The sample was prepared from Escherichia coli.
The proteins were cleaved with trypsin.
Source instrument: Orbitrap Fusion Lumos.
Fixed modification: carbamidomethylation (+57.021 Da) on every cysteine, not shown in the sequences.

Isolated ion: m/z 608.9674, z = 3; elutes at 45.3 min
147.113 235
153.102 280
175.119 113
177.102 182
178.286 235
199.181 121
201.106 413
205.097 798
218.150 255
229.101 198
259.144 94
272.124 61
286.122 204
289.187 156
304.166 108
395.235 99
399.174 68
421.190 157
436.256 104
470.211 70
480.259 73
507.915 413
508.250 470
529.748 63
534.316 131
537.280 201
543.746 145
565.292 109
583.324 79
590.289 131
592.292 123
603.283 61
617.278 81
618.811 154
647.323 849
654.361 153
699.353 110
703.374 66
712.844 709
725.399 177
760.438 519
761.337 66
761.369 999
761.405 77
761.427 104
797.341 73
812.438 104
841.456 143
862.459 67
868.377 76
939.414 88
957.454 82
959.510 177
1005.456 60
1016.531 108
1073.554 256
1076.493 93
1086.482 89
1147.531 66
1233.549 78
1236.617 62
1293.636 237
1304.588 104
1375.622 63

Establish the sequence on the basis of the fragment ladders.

A neutral mass of 1823.880 Da follows from the precursor at m/z 608.9674 with charge 3+.

y series, C-terminal end first, starting from the mass of water plus a proton (19.018):
y1 147.113: +128.095 = K
y2 218.150: +71.037 = A
y3 289.187: +71.037 = A
y4 436.256: +147.069 = F
y5 583.324: +147.068 = F
y6 654.361: +71.037 = A
y7 725.399: +71.038 = A
y8 862.459: +137.060 = H
y9 959.510: +97.051 = P
y10 1016.531: +57.021 = G
y11 1073.554: +57.023 = G
y12 1236.617: +163.063 = Y
y13 1293.636: +57.019 = G
The last y ion falls 531.25 short of MH+, which corresponds to a gap, not read here

b series, N-terminal end first, starting from the mass of a proton (1.007):
b2 205.097: +204.090 = tentatively F + G, order unknown
b3 304.166: +99.069 = V

Given the precursor mass, the b ion at 304.166 and the y ion at 1293.636 break bonds that are 228.09 apart: tentatively D + L/I, or E + V, or M + P, or N + N, order unknown

Combined: [gap 204.090]V[gap 228.09]GYGGPHAAFFAAK. These steps give only the mass of each gap.

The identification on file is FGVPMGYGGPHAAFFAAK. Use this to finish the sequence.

Gap 204.090 -> FG (204.090)
Gap 228.09 -> PM (228.093)
Its calculated mass is 1823.882 Da, and the precursor gives 1823.880.

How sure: 0.99
Peak labels:
147.113  y1+
177.102  a2+
201.106  internal-PM-CO
205.097  b2+
218.150  y2+
229.101  internal-PM
286.122  internal-PMG
289.187  y3+
304.166  b3+
436.256  y4+
480.259  y9++
507.915  y15+++
508.250  y15+++ isotope
537.280  y11++
583.324  y5+
618.811  y12++
647.323  y13++
654.361  y6+
712.844  y14++
725.399  y7+
761.369  y15++
862.459  y8+
959.510  y9+
1016.531  y10+
1073.554  y11+
1236.617  y12+
1293.636  y13+